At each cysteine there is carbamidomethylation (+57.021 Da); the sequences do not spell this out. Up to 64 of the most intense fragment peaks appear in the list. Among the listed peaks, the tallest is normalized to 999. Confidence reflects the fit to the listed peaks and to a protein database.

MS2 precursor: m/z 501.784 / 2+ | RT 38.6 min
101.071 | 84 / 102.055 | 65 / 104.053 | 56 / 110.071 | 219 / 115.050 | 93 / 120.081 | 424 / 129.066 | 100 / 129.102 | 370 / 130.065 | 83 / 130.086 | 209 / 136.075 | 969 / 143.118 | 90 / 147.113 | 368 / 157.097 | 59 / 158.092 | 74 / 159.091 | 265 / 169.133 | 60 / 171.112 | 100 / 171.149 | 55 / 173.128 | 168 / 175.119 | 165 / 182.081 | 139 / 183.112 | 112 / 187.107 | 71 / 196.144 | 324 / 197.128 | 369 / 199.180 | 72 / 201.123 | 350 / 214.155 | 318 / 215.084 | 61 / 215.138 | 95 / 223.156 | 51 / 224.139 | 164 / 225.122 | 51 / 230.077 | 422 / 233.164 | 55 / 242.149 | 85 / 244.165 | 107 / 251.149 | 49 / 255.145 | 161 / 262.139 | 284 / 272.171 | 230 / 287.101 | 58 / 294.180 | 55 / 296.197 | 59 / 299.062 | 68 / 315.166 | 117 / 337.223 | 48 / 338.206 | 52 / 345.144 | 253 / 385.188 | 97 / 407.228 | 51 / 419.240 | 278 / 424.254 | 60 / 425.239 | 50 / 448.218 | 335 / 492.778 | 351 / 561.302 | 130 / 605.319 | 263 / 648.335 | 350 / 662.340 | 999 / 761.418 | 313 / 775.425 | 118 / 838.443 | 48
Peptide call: QILSIWDK [99%]
Mods: none | Calculated monoisotopic mass: 1001.5546 Da | Share of listed intensity explained: 33% | Bond coverage: 6 of 7 | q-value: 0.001
Ion assignments: 101.071 (a1); 129.102 (y1-18); 130.086 (y1-17); 147.113 (y1); 159.091 (imm W); 214.155 (a2); 224.139 (b2-18); 225.122 (b2-17); 242.149 (b2); 262.139 (y2); 337.223 (b3-18); 338.206 (b3-17); 424.254 (b4-18); 425.239 (b4-17); 448.218 (y3); 492.778 (prec-18^2); 561.302 (y4); 648.335 (y5); 761.418 (y6); 838.443 (b7-18)
Likely co-fragmented peptide: GGDLGWFPR, charge 2, m/z 502.75; its peaks: 115.050 (b2); 175.119 (y1); 230.077 (b3); 272.171 (y2); 419.240 (y3); 605.319 (y4); 662.340 (y5); 775.425 (y6)

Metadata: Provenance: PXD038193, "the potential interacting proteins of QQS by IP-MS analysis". Derived from Arabidopsis thaliana. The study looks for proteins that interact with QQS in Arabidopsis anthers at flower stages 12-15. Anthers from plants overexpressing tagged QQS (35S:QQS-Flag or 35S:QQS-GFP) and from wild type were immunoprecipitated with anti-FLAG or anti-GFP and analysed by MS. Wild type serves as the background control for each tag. The sample: material: anthers; time: flower stage 12-15; genotype: wild type; extract: anti-FLAG immunoprecipitation. Peptides were produced with trypsin as the protease. Note that the data were acquired on LTQ with HCD fragmentation.